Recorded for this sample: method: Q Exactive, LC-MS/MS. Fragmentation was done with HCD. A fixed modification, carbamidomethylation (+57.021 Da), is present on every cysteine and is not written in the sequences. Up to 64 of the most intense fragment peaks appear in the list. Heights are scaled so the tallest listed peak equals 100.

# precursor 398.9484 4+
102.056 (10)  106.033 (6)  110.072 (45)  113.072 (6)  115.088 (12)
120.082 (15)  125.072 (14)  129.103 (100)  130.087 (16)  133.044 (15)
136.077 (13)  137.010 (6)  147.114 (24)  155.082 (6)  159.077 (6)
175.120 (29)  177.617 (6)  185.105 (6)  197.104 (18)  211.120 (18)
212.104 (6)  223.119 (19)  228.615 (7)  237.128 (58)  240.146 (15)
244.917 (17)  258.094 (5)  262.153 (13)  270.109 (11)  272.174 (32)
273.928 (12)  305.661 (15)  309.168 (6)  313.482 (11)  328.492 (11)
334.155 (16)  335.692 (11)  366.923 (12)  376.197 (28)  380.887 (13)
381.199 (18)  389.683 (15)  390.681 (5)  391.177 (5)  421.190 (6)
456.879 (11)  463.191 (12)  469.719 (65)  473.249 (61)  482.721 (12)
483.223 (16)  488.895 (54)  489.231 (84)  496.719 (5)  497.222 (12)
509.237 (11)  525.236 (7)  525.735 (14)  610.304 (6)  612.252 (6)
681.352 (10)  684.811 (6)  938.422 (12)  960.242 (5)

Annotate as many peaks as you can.
- 175.120: y1 +R
- 262.153: y2 +S
- 376.197: y3 +N
- 473.249: y4 +P
- 237.128: y4^2
- 610.304: y5 +H
- 305.661: y5^2
- 681.352: y6 +A
- 421.190: y7^2 +C
- 938.422: y8 +P
- 469.719: y8^2
- 313.482: y8^3
- 488.895: y13^3
- 366.923: y13^4
- 328.492: b9^3
- 228.615: y4-NH3^2
- 525.236: y9-H2O^2
- 525.735: y9-NH3^2
- 483.223: b9-H2O^2
- 155.082: int(PG)
- 212.104: int(PN)
- 258.094: int(PC)
- 270.109: int(PGD)
- 102.056: imm. E
- 110.072: imm. H
- 133.044: imm. C(cam)
- 489.231: y13^3 iso1

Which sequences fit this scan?
1) KPGDKEPCAHPNSR (99%)